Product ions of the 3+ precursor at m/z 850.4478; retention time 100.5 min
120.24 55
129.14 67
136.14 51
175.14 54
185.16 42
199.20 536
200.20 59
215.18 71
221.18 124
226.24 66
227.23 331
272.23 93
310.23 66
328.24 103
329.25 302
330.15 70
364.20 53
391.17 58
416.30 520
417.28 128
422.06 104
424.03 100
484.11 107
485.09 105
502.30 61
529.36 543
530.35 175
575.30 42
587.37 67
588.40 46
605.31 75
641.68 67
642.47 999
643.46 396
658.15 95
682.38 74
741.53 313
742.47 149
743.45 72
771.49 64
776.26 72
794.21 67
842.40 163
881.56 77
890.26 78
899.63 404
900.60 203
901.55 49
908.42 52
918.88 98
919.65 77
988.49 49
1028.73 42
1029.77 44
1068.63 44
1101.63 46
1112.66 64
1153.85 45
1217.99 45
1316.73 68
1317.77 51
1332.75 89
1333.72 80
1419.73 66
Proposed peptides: {"ILTFDQLALDSPKGC(triox)GTVLLSGPR": 0.80}
Precursor neutral mass: 2548.322 Da
Peaks accounted for:
120.24 55 imm F
129.14 67 n/a
136.14 51 n/a
175.14 54 y1
185.16 42 n/a
199.20 536 a2
200.20 59 n/a
215.18 71 n/a
221.18 124 n/a
226.24 66 n/a
227.23 331 b2
272.23 93 y2
310.23 66 b3-H2O
328.24 103 b3
329.25 302 y3
330.15 70 n/a
364.20 53 n/a
391.17 58 n/a
416.30 520 y4
417.28 128 y4 13C
422.06 104 y8^2+
424.03 100 n/a
484.11 107 n/a
485.09 105 n/a
502.30 61 n/a
529.36 543 y5
530.35 175 y5 13C
575.30 42 n/a
587.37 67 n/a
588.40 46 n/a
605.31 75 n/a
641.68 67 n/a
642.47 999 y6
643.46 396 y6 13C
658.15 95 b12^2+
682.38 74 n/a
741.53 313 y7
742.47 149 y7 13C
743.45 72 n/a
771.49 64 n/a
776.26 72 n/a
794.21 67 n/a
842.40 163 y8
881.56 77 y9-H2O
890.26 78 n/a
899.63 404 y9
900.60 203 y9 13C
901.55 49 n/a
908.42 52 n/a
918.88 98 n/a
919.65 77 n/a
988.49 49 n/a
1028.73 42 n/a
1029.77 44 n/a
1068.63 44 n/a
1101.63 46 n/a
1112.66 64 b10-H2O
1153.85 45 n/a
1217.99 45 n/a
1316.73 68 n/a
1317.77 51 n/a
1332.75 89 y13
1333.72 80 y13 13C
1419.73 66 y14

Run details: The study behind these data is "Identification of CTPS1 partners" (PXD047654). Source organism: Homo sapiens. Conditions of this sample: strain: HEK293T; material: cells; extract: GFP-Trap immunoprecipitate, on-bead tryptic digest. Proteins were cut into peptides with trypsin. Mass spectrometer: Orbitrap Fusion. Fragmentation method: HCD. MS2 resolution: low (0.5 m/z tolerance).